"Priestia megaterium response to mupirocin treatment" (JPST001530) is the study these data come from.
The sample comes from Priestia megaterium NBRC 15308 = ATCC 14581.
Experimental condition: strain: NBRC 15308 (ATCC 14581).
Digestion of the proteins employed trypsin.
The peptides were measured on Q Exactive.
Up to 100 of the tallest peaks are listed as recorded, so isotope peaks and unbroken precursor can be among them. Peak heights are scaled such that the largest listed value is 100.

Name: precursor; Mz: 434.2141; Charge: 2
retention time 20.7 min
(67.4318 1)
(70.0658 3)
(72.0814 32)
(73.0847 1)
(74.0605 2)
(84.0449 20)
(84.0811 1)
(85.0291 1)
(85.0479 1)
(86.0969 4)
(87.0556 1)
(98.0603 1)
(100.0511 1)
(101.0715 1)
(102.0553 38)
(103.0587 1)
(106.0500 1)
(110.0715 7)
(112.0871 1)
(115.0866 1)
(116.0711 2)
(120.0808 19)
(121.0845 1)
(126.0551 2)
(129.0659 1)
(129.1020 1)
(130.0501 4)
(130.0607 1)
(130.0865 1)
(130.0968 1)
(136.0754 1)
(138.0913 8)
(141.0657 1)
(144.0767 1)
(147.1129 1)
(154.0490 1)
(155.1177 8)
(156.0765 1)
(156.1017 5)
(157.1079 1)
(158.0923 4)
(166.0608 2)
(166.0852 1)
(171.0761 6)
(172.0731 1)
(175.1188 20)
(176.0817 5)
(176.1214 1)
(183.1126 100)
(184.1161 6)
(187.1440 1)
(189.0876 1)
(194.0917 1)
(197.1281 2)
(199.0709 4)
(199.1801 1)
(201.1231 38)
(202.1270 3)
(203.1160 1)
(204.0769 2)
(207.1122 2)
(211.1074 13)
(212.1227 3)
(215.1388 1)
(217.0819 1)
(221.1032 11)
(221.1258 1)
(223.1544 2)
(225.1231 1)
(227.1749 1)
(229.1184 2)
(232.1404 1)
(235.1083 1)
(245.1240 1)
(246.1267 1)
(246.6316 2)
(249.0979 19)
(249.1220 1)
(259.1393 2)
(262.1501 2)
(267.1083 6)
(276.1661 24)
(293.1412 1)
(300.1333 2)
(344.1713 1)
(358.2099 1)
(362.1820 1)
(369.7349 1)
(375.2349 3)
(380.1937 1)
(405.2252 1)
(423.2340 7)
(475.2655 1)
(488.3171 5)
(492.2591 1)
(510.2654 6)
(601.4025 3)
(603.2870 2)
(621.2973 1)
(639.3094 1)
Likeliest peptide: EVESFTR
Match confidence: very high, 99%
Formula: C37H58N10O14
Intensity explained: 50%
Bond coverage: 5 of 6
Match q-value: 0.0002
Source protein: PfkB carbohydrate kinase family protein (BG04_3460, A0A0B6AK37)
Location: 25-31
Taxon: Priestia megaterium
Residues whose order the peaks leave open: E1-V2
Annotated peaks:
* 201.1231 = a2
* 102.0553 = a1
* 72.0814 = V immonium
* 276.1661 = y2
* 84.0449 = E-H2O immonium
* 175.1188 = y1
* 120.0808 = F immonium
* 211.1074 = b2-H2O
* 423.2340 = y3
* 510.2654 = y4
* 199.0709 = int ES-H2O
* 158.0923 = y1-NH3
* 202.1270 = a2 13C
* 229.1184 = b2
* 207.1122 = int SF-CO
* 74.0605 = T immonium
* 246.6316 = y4-H2O 2+
* 259.1393 = y2-NH3
* 73.0847 = V immonium 13C
* 112.0871 = R-NH3 immonium
* 217.0819 = int ES
* 157.1079 = y1-H2O
* 621.2973 = y5-H2O
* 639.3094 = y5
* 103.0587 = a1 13C
* 405.2252 = y3-H2O
* 121.0845 = F immonium 13C
* 492.2591 = y4-H2O
* 235.1083 = int SF
* 189.0876 = int ES-CO
* 85.0479 = E-H2O immonium 13C
* 249.1220 = int FT
* 176.1214 = y1 13C